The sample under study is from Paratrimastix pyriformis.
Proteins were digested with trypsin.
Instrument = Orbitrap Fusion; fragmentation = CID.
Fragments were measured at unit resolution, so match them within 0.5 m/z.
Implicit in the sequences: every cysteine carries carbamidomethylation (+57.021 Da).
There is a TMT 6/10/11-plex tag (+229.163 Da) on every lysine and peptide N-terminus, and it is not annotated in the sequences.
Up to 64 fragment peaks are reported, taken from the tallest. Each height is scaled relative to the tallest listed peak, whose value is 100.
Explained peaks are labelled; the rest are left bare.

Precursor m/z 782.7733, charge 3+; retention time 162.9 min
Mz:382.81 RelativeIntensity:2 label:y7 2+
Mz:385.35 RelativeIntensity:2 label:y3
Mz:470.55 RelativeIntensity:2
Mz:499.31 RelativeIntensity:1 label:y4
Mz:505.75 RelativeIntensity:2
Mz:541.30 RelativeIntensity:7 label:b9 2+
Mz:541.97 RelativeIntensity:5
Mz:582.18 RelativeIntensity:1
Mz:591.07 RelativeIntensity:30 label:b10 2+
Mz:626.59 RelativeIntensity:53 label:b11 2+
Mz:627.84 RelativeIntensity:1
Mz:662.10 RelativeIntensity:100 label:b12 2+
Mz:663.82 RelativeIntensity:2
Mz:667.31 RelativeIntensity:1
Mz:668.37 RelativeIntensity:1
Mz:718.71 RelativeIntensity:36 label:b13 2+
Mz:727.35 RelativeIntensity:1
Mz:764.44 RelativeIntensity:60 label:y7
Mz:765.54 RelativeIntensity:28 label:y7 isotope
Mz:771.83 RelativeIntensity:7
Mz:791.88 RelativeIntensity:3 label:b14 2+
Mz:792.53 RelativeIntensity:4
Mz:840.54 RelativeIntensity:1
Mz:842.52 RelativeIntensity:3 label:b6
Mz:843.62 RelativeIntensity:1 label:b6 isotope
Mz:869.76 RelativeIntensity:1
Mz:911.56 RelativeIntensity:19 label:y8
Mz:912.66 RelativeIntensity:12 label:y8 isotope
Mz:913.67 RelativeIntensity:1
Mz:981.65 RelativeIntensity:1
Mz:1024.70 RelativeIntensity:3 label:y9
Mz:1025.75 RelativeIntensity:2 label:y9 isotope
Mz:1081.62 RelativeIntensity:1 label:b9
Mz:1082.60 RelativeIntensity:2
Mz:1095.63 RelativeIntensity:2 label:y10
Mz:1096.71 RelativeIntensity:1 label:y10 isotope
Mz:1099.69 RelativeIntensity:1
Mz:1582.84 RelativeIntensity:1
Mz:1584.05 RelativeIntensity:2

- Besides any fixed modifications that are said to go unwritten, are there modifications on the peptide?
  None.

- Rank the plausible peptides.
  #1 DPATLDPAAVAALFPPANPLR 0.99